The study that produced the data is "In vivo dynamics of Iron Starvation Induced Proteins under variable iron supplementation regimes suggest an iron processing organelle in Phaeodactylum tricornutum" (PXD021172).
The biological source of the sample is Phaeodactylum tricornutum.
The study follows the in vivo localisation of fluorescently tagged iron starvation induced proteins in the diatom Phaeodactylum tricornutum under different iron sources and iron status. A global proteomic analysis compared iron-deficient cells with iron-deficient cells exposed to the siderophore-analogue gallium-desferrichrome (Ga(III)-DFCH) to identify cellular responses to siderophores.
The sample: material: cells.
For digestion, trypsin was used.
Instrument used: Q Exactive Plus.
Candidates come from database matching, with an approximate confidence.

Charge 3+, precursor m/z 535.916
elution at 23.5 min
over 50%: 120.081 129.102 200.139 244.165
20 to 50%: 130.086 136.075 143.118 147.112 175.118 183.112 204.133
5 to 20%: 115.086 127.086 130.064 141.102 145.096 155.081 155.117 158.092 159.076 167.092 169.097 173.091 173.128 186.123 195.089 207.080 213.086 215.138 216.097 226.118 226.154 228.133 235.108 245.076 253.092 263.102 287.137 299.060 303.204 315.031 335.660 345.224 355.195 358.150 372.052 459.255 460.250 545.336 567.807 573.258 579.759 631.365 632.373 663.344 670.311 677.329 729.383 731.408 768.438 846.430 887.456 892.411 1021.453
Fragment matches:
147.11,y1
244.17,y2
459.26,y4
663.34,y6
892.41,y8
1021.45,y9
579.76,y10^2+
228.13,b2
129.10,y1-H2O
130.09,y1-NH3
226.15,y2-H2O
355.20,y3-NH3
200.14,a2
358.15,int YGH
120.08,immonium F
136.08,immonium Y
Proposed sequence: NLYGHENDGFSQPK (99%)
PTMs: none
Monoisotopic mass: 1604.7219 Da
Share of listed intensity explained: 48%
Bond coverage: 8 of 13
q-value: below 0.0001
Protein: Uncharacterized protein (PHATRDRAFT_45364, B7FXF0)
Species: Phaeodactylum tricornutum